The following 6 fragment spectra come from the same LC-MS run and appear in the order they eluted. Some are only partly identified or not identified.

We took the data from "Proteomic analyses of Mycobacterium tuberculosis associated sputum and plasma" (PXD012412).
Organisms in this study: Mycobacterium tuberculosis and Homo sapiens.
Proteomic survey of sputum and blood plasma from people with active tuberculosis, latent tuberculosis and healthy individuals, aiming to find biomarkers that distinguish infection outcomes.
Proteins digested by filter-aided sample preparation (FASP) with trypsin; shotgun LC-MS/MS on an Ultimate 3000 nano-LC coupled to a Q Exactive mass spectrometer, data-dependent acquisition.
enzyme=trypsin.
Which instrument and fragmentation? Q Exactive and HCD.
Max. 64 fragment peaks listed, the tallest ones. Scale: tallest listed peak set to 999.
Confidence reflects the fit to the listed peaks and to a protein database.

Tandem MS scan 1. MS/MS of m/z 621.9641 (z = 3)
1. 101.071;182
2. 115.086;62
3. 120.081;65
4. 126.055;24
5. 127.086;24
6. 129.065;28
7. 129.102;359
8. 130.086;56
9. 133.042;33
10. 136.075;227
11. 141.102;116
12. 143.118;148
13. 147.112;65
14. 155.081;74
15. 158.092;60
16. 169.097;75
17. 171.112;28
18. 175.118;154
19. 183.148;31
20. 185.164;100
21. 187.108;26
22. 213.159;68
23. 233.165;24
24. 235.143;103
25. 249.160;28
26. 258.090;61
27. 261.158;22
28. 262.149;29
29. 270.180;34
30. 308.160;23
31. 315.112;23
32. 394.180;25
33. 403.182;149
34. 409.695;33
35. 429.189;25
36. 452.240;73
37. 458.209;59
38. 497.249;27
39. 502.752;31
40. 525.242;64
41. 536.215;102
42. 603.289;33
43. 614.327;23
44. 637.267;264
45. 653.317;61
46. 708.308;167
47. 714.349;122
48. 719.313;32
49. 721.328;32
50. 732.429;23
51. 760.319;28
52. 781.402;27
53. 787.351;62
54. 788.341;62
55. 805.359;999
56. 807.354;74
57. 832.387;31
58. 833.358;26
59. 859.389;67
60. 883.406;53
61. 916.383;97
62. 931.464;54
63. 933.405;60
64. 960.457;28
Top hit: VYKP(ox)C(cam)GPIQPATC(cam)NSR
Certainty: 65%
Alternative assignments: none of these [35%]
Peak identities: 805.359: y(7) | 637.267: y(5) | 136.075: immonium Y | 101.071: immonium Q | 708.308: y(6) | 175.118: y(1) | 403.182: y(7)^2 | 141.102: internal-PA-CO | 235.143: a(2) | 536.215: y(4) | 916.383: y(8)-NH3 | 169.097: internal-PA | 155.081: internal-GP | 787.351: y(7)-H2O | 933.405: y(8) | 158.092: y(1)-NH3 | 458.209: y(8)-H2O^2 | 931.464: b(8) | 133.042: immonium C(cam) | 409.695: b(7)^2 | 721.328: b(6) | 262.149: y(2) | 394.180: y(7)-H2O^2 | 127.086: internal-GP-CO | 315.112: internal-C(cam)GP

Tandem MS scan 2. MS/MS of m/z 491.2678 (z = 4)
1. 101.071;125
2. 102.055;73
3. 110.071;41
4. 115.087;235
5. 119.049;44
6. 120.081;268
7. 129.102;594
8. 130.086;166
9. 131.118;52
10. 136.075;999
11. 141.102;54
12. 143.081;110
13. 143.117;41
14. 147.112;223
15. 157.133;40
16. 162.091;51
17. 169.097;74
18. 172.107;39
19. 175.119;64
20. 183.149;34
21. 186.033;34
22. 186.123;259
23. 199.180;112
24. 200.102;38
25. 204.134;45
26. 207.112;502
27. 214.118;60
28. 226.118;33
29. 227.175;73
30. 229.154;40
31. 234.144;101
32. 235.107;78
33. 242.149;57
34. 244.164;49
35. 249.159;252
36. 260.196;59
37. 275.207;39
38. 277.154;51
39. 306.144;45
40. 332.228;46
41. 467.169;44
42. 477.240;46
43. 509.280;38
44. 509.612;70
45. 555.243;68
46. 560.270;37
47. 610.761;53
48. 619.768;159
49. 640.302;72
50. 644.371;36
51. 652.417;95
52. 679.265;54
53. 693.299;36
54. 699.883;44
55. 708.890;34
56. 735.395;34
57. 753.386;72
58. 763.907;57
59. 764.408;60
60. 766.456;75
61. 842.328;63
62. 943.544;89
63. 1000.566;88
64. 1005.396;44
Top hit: AAYLQETGKPLDETLK(cam)K
Certainty: 10%
Alternative assignments: AAYLQETGKPLDE(cam)TLKK [10%]; AAYLQE(cam)TGKPLDETLKK [5%]; AAYLQETGKPLD(cam)ETLKK [5%]; none of these [70%]
The fragments leave the site open.
Peak identities, taking the likeliest candidate: 136.075: immonium Y | 129.102: y(1)-H2O | 115.087: a(2) | 147.112: y(1) | 130.086: y(1)-NH3 | 101.071: immonium Q | 143.081: b(2) | 1000.566: y(8) | 102.055: immonium E | 764.408: y(13)-NH3^2 13C | 763.907: y(13)-NH3^2 | 332.228: y(2) | 306.144: b(3) | 699.883: y(12)-NH3^2

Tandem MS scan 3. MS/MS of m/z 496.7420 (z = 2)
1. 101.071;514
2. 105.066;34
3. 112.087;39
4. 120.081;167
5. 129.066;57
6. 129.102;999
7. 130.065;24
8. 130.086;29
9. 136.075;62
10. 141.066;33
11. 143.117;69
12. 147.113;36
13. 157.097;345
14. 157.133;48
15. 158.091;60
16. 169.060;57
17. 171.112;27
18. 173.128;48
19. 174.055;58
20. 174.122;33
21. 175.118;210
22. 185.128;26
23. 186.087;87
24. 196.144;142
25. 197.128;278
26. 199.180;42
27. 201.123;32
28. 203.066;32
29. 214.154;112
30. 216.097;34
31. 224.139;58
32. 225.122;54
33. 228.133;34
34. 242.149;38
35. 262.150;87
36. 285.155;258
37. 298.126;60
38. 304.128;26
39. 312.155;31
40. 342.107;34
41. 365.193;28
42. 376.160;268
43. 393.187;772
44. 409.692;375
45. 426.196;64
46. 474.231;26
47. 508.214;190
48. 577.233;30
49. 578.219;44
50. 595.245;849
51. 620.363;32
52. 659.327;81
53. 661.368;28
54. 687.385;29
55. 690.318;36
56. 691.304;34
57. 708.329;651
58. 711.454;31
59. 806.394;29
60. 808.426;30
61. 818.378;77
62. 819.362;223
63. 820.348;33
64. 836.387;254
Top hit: GVQLSDW(diox)R
Certainty: 90%
Matched intensity: 75% | Cleavages seen: 6 of 7 | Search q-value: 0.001 | Source protein: Mucin-5B (MUC5B, Q9HC84) | Protein's organism: Homo sapiens | Residues whose order the peaks leave open: G1-V2
Peak identities: 129.102: a(2) | 595.245: y(4) | 393.187: y(2) | 708.329: y(5) | 101.071: immonium Q | 409.692: y(6)-H2O^2 | 157.097: b(2) | 376.160: y(2)-NH3 | 285.155: b(3) | 836.387: y(6) | 819.362: y(6)-NH3 | 175.118: y(1) | 508.214: y(3) | 214.154: internal-QL-CO | 158.091: y(1)-NH3 | 298.126: y(4)^2 | 173.128: internal-LS-CO | 578.219: y(4)-NH3 | 112.087: immonium R-NH3 | 242.149: internal-QL | 690.318: y(5)-H2O | 691.304: y(5)-NH3 | 228.133: internal-VQ | 201.123: internal-LS | 203.066: internal-SD | 577.233: y(4)-H2O

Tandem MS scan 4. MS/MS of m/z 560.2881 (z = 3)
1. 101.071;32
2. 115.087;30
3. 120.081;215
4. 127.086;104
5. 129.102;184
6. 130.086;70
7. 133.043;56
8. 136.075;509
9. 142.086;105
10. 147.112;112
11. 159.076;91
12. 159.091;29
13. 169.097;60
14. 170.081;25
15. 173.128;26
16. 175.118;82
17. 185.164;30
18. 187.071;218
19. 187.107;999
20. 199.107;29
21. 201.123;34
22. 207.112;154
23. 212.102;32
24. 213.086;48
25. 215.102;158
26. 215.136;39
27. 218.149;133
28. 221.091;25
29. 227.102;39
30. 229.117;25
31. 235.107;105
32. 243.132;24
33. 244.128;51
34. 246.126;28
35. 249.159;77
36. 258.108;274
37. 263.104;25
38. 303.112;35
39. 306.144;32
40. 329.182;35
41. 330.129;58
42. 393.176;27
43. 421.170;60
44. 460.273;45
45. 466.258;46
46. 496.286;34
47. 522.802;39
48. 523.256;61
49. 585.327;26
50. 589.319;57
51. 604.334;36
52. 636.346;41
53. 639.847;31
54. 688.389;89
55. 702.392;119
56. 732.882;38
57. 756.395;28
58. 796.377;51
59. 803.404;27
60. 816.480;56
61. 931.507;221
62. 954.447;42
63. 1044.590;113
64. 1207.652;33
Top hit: DVDAAYLN(deam)KVELEAK
Certainty: 99%
Matched intensity: 72% | Cleavages seen: 12 of 14 | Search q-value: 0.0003 | Source protein: Keratin, type II cytoskeletal 4 (KRT4, P19013) | Protein's organism: Homo sapiens | Residues whose order the peaks leave open: D1-V2, L12-E13
Peak identities: 187.107: a(2) | 136.075: immonium Y | 258.108: internal-DAA | 931.507: y(8) | 187.071: internal-DA | 129.102: y(1)-H2O | 215.102: b(2) | 207.112: internal-AY-CO | 218.149: y(2) | 1044.590: y(9) | 147.112: y(1) | 235.107: internal-AY | 159.076: internal-DA-CO | 688.389: y(6) | 130.086: y(1)-NH3 | 421.170: internal-DAAY | 330.129: b(3) | 589.319: y(5) | 816.480: y(7) | 244.128: internal-N(deam)K | 466.258: y(8)^2 | 460.273: y(4) | 522.802: y(9)^2 | 732.882: y(13)^2 | 604.334: y(10)^2 | 329.182: y(3)-H2O | 201.123: y(2)-NH3 | 1207.652: y(10) | 306.144: internal-AAY | 639.847: y(11)^2 | 229.117: internal-LN(deam) | 243.132: internal-EL

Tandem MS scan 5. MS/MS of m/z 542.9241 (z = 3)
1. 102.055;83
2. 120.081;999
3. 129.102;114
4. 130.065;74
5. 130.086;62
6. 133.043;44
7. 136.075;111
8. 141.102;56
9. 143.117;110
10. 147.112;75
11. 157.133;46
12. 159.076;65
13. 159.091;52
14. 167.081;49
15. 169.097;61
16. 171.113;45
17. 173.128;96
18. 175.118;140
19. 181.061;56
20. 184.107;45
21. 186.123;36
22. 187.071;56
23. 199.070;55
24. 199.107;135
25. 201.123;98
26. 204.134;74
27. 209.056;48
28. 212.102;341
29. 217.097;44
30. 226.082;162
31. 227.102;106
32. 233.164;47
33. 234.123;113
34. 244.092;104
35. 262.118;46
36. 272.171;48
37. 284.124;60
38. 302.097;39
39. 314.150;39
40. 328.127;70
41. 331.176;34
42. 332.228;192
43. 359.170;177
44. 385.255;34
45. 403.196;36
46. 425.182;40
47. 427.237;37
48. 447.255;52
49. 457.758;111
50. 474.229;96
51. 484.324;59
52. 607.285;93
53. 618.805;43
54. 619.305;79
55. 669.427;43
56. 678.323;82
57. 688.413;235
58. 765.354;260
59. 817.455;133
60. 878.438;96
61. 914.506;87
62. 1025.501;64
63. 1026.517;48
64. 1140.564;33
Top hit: ENFPNFLSAC(cam)DK(cam)K
Certainty: 75%
Alternative assignments: none of these [25%]
Peak identities: 120.081: immonium F | 765.354: y(6) | 332.228: y(2) | 359.170: internal-NFP | 226.082: b(2)-H2O | 129.102: y(1)-H2O | 244.092: b(2) | 878.438: y(7) | 607.285: y(4) | 102.055: a(1) | 678.323: y(5) | 147.112: y(1) | 1025.501: y(8) | 130.086: y(1)-NH3 | 447.255: y(3) | 133.043: immonium C(cam) | 618.805: y(10)^2

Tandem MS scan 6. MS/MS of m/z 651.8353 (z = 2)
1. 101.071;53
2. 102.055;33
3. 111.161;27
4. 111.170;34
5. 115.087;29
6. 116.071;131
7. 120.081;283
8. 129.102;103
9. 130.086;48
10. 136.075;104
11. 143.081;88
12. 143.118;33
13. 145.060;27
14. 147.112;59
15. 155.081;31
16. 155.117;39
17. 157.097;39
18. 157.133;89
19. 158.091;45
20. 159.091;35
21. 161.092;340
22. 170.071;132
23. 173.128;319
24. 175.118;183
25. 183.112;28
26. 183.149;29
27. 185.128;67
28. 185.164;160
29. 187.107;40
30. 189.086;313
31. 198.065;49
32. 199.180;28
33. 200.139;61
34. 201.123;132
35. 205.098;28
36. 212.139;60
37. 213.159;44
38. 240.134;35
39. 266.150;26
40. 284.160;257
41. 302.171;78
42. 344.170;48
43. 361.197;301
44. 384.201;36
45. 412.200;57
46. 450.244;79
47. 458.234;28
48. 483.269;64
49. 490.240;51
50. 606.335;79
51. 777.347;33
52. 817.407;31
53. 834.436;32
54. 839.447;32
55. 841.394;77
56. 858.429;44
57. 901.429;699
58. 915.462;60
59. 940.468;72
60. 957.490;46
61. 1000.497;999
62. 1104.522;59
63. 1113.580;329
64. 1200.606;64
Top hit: TVTVPM(ox)YRYR with an M+1 precursor
Certainty: 95%
Matched intensity: 41% | Cleavages seen: 5 of 9 | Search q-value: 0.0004 | Source protein: Isoform 6 of Potassium voltage-gated channel subfamily KQT member 2 (KCNQ2, O43526-6) | Protein's organism: Homo sapiens | Residues whose order the peaks leave open: P5-Y9
Peak identities: 1000.497: y(7) | 901.429: y(6) | 173.128: a(2) | 284.160: b(3)-H2O | 175.118: y(1) | 201.123: b(2) | 136.075: immonium Y | 302.171: b(3) | 1200.606: y(9) | 158.091: y(1)-NH3 | 183.112: b(2)-H2O